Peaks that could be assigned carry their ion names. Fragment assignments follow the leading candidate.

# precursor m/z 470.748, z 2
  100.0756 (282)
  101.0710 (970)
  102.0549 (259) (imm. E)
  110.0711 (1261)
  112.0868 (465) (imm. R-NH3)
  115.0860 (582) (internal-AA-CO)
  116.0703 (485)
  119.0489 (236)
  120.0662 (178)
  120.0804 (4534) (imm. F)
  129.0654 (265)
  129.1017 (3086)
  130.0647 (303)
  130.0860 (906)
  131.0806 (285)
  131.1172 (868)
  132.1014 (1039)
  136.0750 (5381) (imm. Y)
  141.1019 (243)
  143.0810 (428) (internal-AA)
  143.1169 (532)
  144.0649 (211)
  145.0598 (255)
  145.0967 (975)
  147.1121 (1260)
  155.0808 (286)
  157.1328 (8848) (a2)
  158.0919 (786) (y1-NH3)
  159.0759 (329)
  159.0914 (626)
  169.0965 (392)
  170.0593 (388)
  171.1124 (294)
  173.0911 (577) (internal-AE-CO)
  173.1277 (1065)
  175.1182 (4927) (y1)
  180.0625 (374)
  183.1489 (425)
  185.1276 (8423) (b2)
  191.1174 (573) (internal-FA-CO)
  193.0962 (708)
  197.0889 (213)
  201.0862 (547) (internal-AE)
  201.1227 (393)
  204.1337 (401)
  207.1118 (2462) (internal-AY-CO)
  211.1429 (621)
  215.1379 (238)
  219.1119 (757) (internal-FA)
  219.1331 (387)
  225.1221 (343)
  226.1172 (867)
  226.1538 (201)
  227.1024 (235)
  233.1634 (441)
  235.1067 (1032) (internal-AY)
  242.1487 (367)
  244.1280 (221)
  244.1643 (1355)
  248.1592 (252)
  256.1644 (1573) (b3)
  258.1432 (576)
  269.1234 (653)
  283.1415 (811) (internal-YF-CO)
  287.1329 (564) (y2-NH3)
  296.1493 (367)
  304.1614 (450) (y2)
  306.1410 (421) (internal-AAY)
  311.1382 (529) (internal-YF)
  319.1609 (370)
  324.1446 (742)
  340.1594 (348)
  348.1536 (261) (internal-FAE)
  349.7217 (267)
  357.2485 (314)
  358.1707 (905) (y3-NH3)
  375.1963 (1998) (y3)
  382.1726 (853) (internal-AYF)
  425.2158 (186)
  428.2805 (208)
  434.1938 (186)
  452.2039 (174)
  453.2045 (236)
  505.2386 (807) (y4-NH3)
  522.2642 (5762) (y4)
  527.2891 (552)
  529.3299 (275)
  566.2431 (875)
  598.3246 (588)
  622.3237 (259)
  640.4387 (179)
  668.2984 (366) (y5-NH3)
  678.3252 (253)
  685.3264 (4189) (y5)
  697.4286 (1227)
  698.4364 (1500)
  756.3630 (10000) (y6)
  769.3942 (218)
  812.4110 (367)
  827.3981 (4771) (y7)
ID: LAAYFAER [0.99]
Mods: none
Chemical formula: C44H65N11O12
Theoretical neutral mass: 939.4814 Da
Share of listed intensity explained: 68%
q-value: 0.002
Order taken from the database: none

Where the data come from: Digested with trypsin. Analysis was carried out on Q Exactive. The peak lists were processed by MaxQuant, which moves fragments of known charge to their 1+ m/z.